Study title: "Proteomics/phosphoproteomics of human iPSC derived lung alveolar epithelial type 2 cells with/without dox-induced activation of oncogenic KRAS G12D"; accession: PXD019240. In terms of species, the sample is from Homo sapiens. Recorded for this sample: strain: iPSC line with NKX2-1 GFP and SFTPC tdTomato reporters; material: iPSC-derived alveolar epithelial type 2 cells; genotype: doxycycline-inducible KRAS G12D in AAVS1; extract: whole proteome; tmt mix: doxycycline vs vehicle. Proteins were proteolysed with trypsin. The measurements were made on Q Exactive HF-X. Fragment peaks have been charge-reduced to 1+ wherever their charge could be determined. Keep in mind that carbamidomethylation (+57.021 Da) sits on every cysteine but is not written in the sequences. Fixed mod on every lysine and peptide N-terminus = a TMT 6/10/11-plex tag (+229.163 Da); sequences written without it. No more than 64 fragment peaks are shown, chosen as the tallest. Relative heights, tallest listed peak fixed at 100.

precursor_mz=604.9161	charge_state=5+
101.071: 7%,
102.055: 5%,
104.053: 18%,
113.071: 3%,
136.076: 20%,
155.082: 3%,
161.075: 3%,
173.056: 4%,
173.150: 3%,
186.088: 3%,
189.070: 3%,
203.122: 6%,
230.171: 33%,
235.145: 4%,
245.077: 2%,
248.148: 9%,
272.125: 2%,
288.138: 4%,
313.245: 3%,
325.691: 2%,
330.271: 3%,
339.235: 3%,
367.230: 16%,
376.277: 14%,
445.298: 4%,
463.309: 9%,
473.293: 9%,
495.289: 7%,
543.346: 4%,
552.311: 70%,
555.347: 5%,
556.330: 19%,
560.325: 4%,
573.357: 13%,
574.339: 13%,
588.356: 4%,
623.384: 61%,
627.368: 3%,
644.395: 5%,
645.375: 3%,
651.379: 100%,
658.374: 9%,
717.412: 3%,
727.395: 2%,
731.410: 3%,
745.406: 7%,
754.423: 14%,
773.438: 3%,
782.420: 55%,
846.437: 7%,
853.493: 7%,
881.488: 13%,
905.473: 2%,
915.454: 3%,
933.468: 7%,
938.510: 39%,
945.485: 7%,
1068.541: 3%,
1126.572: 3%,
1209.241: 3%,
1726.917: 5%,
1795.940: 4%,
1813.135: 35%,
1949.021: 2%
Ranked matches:
1. HQGVMVGMGQKDSYVGDEAQS(-18.01)K, more likely than not
Measured neutral mass: 3019.544 Da
Annotation:
* 651.379 = b4
* 552.311 = b3
* 623.384 = a4
* 782.420 = b5
* 938.510 = b7
* 230.171 = cleaved tag
* 136.076 = imm(Y)
* 556.330 = y3-NH3
* 104.053 = imm(M)
* 367.230 = b1
* 376.277 = y1
* 754.423 = a5
* 881.488 = b6
* 573.357 = y3
* 248.148 = b2²⁺
* 473.293 = internal-KD
* 658.374 = internal-GQKD
* 853.493 = a6
* 495.289 = b2
* 945.485 = y7
* 101.071 = imm(Q)
* 644.395 = y4
* 102.055 = imm(E)
* 1726.917 = b12
* 555.347 = y3-H2O
* 173.056 = internal-GD
* 445.298 = y2
* 543.346 = internal-GQK
* 560.325 = internal-KDS
* 288.138 = internal-GVM
* 1795.940 = b13-H2O
* 773.438 = y5
* 186.088 = internal-QG
* 189.070 = internal-GM
* 627.368 = y4-NH3
* 161.075 = internal-GM-CO
* 1126.572 = b9
* 339.235 = a1
* 272.125 = internal-VGD
* 245.077 = internal-DE